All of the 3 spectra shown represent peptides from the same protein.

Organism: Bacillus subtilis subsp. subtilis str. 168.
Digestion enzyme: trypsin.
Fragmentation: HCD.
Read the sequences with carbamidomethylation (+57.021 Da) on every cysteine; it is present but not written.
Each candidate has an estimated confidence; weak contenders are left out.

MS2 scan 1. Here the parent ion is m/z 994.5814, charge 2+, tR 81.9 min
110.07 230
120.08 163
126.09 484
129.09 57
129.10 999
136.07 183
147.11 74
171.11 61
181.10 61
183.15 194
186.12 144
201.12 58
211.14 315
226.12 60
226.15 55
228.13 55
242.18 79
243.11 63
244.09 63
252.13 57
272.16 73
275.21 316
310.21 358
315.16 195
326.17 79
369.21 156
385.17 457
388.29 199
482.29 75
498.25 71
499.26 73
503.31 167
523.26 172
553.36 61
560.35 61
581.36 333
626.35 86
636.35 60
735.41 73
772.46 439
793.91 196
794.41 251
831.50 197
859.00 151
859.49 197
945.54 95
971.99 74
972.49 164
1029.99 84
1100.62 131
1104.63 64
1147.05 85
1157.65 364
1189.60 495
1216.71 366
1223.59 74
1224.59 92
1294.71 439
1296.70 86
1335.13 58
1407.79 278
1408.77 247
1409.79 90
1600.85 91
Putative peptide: TGLPLVLHGGTGIPTADIKK
Estimated confidence: confident, 99%
Ion assignments:
- H immonium, 110.07
- y1-H2O, 129.10
- y1, 147.11
- b3, 272.16
- y2, 275.21
- internal PLV, 310.21
- b4, 369.21
- internal PTAD, 385.17
- y3, 388.29
- b5, 482.29
- internal PTADI, 498.25
- y4, 503.31
- a6, 553.36
- internal PLVLH, 560.35
- b6, 581.36
- internal PTADIK, 626.35
- y7, 772.46
- b8, 831.50
- y17(2+), 859.00
- b10, 945.54
- y11, 1100.62
- y12, 1157.65
- b13, 1216.71
- y13, 1294.71
- y14, 1407.79
- b17, 1600.85

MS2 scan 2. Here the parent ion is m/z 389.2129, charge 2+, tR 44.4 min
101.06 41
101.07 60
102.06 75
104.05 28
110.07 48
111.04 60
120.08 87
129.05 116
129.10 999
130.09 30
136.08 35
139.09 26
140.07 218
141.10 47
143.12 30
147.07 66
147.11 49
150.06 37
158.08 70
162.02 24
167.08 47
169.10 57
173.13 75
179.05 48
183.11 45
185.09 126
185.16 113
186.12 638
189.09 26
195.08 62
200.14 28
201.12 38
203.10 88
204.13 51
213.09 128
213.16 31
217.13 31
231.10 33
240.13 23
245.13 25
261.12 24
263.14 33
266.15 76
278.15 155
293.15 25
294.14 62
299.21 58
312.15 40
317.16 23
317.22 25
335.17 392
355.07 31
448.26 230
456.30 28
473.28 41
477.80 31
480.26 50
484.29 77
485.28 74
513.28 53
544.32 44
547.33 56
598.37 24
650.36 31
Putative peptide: ETVIGKM
Estimated confidence: confident, 99%
Ion assignments:
- a1, 102.06
- M immonium, 104.05
- y1, 150.06
- a2, 203.10
- b2-H2O, 213.09
- b2, 231.10
- y2-NH3, 261.12
- y2, 278.15
- internal IGK, 299.21
- b3-H2O, 312.15
- y3-H2O, 317.16
- y3, 335.17
- y4, 448.26
- y5, 547.33

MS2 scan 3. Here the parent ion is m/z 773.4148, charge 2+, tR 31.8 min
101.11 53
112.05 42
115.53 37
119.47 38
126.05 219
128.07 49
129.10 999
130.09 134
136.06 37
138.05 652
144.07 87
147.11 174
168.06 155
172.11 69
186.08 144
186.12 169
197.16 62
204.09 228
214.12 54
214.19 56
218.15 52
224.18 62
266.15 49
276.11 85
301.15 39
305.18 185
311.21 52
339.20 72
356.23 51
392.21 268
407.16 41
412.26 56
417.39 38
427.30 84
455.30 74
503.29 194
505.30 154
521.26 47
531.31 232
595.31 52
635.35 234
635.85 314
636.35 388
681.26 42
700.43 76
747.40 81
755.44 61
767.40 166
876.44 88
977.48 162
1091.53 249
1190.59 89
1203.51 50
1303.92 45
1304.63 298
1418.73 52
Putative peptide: KINVNTENQISSAK
Estimated confidence: confident, 99%
Ion assignments:
- a1, 101.11
- y1-H2O, 129.10
- y1-NH3, 130.09
- y1, 147.11
- a2, 214.19
- y2, 218.15
- b2-H2O, 224.18
- y3, 305.18
- b3-NH3, 339.20
- b3, 356.23
- y4, 392.21
- a4, 427.30
- b4, 455.30
- y5, 505.30
- b9(2+), 521.26
- y7, 747.40
- y8, 876.44
- y9, 977.48
- y10, 1091.53
- y11, 1190.59
- y12, 1304.63

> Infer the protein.
Probable fructose-bisphosphate aldolase (fbaA, P13243).

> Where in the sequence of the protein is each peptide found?
TGLPLVLHGGTGIPTADIKK (202-221), KINVNTENQISSAK (229-242), ETVIGKM (270-276).

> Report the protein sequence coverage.
14% of the protein: 41 of 285 residues.